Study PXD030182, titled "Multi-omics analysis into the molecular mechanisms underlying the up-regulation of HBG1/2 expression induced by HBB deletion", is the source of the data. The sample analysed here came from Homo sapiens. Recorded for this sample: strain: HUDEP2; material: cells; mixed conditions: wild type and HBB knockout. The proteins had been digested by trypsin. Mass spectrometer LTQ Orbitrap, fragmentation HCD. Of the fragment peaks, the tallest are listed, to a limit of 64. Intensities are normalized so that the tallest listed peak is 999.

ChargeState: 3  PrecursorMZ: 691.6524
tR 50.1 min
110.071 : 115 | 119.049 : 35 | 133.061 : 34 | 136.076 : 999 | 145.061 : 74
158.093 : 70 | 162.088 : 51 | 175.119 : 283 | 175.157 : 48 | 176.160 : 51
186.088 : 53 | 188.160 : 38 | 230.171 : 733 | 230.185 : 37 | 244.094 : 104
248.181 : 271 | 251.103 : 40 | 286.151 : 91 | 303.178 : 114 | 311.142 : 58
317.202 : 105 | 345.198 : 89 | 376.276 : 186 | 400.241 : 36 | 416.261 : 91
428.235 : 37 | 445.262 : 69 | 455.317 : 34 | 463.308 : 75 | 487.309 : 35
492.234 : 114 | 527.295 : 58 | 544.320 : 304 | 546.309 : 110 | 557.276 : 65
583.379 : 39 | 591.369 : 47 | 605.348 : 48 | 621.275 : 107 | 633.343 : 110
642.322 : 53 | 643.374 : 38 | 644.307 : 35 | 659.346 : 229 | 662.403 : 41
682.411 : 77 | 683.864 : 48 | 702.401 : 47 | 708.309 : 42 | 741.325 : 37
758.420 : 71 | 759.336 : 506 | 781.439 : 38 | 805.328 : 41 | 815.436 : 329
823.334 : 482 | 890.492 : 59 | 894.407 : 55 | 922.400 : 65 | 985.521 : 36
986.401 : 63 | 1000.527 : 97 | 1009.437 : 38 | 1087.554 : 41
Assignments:
175.119 y1 +R
303.178 y2 +Q
416.261 y3 +L
544.320 y4 +Q
659.346 y5 +D
758.420 y6 +V
815.436 y7 +G
1000.527 y9 +GQ
1087.554 y10 +S
345.198 b1 +[+229.1629]-D
492.234 b2 +M[+15.9949]
621.275 b3 +E
708.309 b4 +S
823.334 b5 +D
986.401 b6 +Y
158.093 y1-NH3
286.151 y2-NH3
527.295 y4-NH3
642.322 y5-NH3
428.235 b2-CH4SO
557.276 b3-CH4SO
644.307 b4-CH4SO
759.336 b5-CH4SO
805.328 b5-H2O
922.400 b6-CH4SO
1009.437 b7-CH4SO
317.202 a1
145.061 int. SG
186.088 int. GQ
244.094 int. DQ
251.103 int. YS
136.076 Imm-Y
230.171 whole tag
Candidates, best first:
- [+229.1629]-DM[+15.9949]ESDYSGQGVDQLQR, 0.99
PTMs: a TMT 6/10/11-plex tag on the N-terminus and oxidation on M2
Calculated mass: 2071.9320 Da
Mass error: +1.6 ppm
Bonds covered: 14 of 15
Taxon: Homo sapiens